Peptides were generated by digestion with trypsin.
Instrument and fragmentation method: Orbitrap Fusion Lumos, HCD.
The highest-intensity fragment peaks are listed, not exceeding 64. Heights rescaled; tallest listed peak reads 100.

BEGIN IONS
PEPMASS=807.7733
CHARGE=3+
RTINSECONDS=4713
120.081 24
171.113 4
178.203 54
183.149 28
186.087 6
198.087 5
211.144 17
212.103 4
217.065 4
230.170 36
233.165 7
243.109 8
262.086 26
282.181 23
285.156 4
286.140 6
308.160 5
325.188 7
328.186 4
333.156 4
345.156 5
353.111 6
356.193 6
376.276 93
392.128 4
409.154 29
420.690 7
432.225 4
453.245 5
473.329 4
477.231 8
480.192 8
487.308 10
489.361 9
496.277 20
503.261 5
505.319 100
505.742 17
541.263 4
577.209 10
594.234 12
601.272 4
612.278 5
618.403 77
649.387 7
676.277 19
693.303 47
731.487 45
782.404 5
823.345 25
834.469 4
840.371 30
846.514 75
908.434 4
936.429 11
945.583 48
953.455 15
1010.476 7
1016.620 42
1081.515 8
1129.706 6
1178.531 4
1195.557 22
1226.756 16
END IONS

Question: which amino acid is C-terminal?
Lysine, K.

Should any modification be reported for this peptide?
Yes, the following: oxidation on M1 and a TMT 6/10/11-plex tag on K20.

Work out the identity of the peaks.
y1 +K[TMT6plex]	376.276
y2 +E	505.319
y3 +L	618.403
y4 +L	731.487
y5 +D	846.514
y6 +V	945.583
y7 +A	1016.620
y8 +L	1129.706
y9 +P	1226.756
b2 +M[Oxidation]N	262.086
b3 +F	409.154
b4 +A	480.192
b5 +N	594.234
b6 +V	693.303
b7 +F	840.371
b8 +I	953.455
b9 +G	1010.476
b10 +A	1081.515
b11 +N	1195.557
y2-H2O	487.308
b2-CH4SO	198.087
b3-CH4SO	345.156
b3-NH3	392.128
b5-NH3	577.209
b6-NH3	676.277
b7-NH3	823.345
b8-NH3	936.429
b11-NH3	1178.531
IG internal	171.113
PL-CO internal	183.149
AN internal	186.087
PL internal	211.144
NP internal	212.103
GAN internal	243.109
PLA internal	282.181
ANV internal	285.156
AVD internal	286.140
NPL internal	325.188
VDL internal	328.186
NFA internal	333.156
IGAN internal	356.193
FANV internal	432.225
PLAVD internal	496.277
imm F	120.081
tag ion	230.170

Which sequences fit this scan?
M[Oxidation]NFANVFIGANPLAVDLLEK[TMT6plex]
Chance of being right: 99%

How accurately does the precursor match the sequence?
Theoretical m/z 807.7732; mass error +0.2 ppm.